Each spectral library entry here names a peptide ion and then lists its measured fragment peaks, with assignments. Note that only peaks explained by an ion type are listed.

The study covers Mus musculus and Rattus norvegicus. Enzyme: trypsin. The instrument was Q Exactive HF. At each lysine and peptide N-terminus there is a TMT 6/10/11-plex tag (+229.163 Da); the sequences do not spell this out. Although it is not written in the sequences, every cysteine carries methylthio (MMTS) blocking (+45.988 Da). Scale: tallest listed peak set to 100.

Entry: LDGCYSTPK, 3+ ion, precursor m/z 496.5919
{136.075, 85} <immonium Y>
{230.169, 67} <cleaved tag>
{237.166, 26} <y2 2+>
{315.258, 10} <a1>
{343.253, 12} <b1>
{376.274, 60} <y1>
{430.284, 17} <a2>
{458.279, 35} <b2>
{473.326, 100} <y2>
{515.299, 38} <b3>
{636.302, 27} <a4>
{664.296, 56} <b4>
{799.364, 10} <a5>
{827.358, 13} <b5>
{896.381, 23} <b6-H2O>
{914.391, 7} <b6>
Reliability: very strong, 99%

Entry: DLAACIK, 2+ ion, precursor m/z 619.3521
{230.169, 100} <cleaved tag>
{345.195, 70} <b1>
{376.273, 20} <y1>
{430.283, 7} <a2>
{458.278, 34} <b2>
{529.315, 26} <b3>
{600.351, 18} <b4>
{638.352, 17} <y3>
{709.389, 18} <y4>
{749.350, 6} <b5>
{780.428, 11} <y5>
{893.513, 8} <y6>
Reliability: very strong, 99%